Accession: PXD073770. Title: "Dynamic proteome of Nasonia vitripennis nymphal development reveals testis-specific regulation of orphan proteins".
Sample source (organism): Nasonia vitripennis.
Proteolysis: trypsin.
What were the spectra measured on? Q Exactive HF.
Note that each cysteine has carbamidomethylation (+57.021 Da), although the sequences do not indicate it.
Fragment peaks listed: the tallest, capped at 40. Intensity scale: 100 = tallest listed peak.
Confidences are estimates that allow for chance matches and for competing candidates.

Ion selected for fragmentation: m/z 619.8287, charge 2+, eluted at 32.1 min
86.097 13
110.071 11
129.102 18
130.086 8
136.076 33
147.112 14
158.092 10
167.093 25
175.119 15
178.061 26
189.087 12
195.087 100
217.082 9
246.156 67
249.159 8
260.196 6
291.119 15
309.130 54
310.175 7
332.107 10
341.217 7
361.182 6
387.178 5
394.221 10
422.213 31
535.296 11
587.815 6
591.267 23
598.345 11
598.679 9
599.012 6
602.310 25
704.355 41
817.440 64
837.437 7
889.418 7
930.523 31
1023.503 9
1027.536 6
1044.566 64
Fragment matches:
  86.097 imm. L/I
  110.071 imm. H
  158.092 y1-NH3
  167.093 a2
  175.119 y1
  195.087 b2
  246.156 y2
  291.119 b3-H2O
  309.130 b3
  341.217 int. NIL
  361.182 y3
  394.221 a4
  422.213 b4
  535.296 b5
  591.267 y5
  704.355 y6
  817.440 y7
  930.523 y8
  1027.536 y9-NH3
  1044.566 y9
Peptide candidates:
* GHNILLTEDAR [firm, 99%]
Elemental formula: C52H87N17O18
Precursor mass error: +1.1 ppm
Matched intensity: 72%
Cleavages seen: 8 of 10
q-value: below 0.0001